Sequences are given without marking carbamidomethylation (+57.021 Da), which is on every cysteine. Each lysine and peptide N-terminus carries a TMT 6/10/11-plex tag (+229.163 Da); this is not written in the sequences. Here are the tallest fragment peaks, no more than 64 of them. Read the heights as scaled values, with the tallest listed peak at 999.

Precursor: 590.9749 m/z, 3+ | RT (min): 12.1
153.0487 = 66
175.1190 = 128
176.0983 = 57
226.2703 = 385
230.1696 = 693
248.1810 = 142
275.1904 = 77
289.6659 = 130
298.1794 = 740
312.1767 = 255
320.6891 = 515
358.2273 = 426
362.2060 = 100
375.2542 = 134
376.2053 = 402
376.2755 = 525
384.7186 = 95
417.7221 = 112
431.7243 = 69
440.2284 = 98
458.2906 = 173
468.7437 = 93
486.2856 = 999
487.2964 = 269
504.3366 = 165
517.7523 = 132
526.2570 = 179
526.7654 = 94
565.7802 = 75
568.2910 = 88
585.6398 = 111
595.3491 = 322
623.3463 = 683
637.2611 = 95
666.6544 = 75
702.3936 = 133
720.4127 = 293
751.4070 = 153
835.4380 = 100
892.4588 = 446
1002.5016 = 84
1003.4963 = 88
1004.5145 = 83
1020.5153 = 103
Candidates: {"QQHQQGDESQK": "firm, 99%"}
PTMs: only the fixed ones
Error: -1.9 ppm
Backbone bonds with an ion: 9 of 10
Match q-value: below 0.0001
Protein: Semaphorin-3C (SEMA3C, Q99985)
Protein's organism: Homo sapiens
Order taken from the database: E8-S9
Annotated peaks: 230.1696 intact tag, 312.1767 b3^2, 358.2273 b1, 376.2053 b4^2, 376.2755 y1, 431.7243 b5-NH3^2, 440.2284 b5^2, 458.2906 a2, 468.7437 b6^2, 486.2856 b2, 504.3366 y2, 517.7523 b7-NH3^2, 526.2570 b7^2, 565.7802 y8-H2O^2, 595.3491 a3, 623.3463 b3, 702.3936 y4-H2O, 720.4127 y4, 751.4070 b4, 835.4380 y5, 892.4588 y6, 1002.5016 y7-H2O, 1003.4963 y7-NH3, 1020.5153 y7

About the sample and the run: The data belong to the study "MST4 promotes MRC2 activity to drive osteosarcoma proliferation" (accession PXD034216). Sample from Homo sapiens. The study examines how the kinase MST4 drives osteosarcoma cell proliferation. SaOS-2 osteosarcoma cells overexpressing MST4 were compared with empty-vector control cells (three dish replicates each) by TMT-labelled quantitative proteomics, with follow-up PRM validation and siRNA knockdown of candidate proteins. Conditions of this sample: strain: SaOS-2; material: osteosarcoma cells; tmt mix: MST4 overexpression and empty vector control, three replicates each. Digestion: trypsin. Data were collected with HCD fragmentation on Orbitrap Fusion.